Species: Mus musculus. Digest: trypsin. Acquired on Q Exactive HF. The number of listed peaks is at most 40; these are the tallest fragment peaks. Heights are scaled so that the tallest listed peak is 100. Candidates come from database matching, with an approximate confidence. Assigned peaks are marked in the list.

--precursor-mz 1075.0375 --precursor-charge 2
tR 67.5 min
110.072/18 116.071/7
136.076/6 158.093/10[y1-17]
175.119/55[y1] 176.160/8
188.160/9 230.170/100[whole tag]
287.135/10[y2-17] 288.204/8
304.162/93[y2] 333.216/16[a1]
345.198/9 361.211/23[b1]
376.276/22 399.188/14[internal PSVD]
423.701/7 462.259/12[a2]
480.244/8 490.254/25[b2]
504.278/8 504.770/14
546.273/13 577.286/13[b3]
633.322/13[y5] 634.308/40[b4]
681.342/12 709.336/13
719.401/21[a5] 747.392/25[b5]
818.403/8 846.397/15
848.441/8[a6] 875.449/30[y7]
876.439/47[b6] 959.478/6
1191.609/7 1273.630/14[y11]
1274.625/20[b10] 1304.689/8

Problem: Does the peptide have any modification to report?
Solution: Yes. Modification list: a TMT 6/10/11-plex tag on the N-terminus.

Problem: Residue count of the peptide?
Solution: A total of 17 residues.

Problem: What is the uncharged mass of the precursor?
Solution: 2148.060 Da = 2 × (m/z − 1.00728).

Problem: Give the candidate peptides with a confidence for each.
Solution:
  [TMT6plex]-MESGIEPSVDLETLDER | 99%

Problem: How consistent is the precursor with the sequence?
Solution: The error is +6.8 ppm relative to the theoretical m/z of 1075.0302.

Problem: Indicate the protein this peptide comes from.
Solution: Glucose-induced degradation protein 8 homolog (Gid8, Q9D7M1), residues 51 to 67.

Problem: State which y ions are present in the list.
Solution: y1, y2, y5, y7 and y11.

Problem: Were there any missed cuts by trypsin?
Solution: Missed cleavages: none.